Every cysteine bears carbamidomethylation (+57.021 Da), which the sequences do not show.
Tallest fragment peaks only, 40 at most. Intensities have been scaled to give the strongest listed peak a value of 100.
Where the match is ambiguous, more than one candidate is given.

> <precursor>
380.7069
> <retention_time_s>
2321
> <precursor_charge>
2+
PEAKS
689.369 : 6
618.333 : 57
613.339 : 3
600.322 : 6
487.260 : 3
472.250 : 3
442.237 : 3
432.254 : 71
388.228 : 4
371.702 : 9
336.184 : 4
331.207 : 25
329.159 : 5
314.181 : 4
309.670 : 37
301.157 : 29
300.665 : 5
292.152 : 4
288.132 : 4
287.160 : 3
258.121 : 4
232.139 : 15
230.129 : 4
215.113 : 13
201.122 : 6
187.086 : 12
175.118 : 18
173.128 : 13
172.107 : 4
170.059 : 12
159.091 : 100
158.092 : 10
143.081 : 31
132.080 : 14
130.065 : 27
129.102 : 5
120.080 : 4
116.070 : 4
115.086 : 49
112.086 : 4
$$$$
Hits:
1. AAWTVGR (0.99)
Bond coverage: 6 of 6
Source protein: Importin subunit beta-1 (KPNB1, Q14974)
Residues: 428-434
Termini: one end was not made by the enzyme
Order not fixed by the main ion series: none
What each peak is: 159.091 = immonium W, 432.254 = y4+, 618.333 = y5+, 115.086 = a2+, 309.670 = y5++, 143.081 = b2+, 301.157 = y5-NH3++, 331.207 = y3+, 175.118 = y1+, 232.139 = y2+, 173.128 = internal TV-CO, 215.113 = y2-NH3+, 158.092 = y1-NH3+, 371.702 = parent-H2O++, 600.322 = y5-H2O+, 689.369 = y6+, 201.122 = internal TV, 300.665 = y5-H2O++, 329.159 = b3+, 258.121 = internal AW, 288.132 = internal WT, 336.184 = y6-H2O++, 230.129 = internal AW-CO, 112.086 = immonium R-NH3, 314.181 = y3-NH3+

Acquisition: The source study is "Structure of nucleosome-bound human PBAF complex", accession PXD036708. Source species: Homo sapiens. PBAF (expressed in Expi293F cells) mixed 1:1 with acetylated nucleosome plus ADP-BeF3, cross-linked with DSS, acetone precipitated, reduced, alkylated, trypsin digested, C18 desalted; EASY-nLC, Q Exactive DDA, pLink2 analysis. Sample conditions: strain: Expi293F; material: purified recombinant PBAF complex bound to acetylated nucleosome; treatment: DSS cross-linking with ADP-BeF3. Peptides were produced with trypsin as the protease. Precursors were fragmented using HCD; instrument: Q Exactive.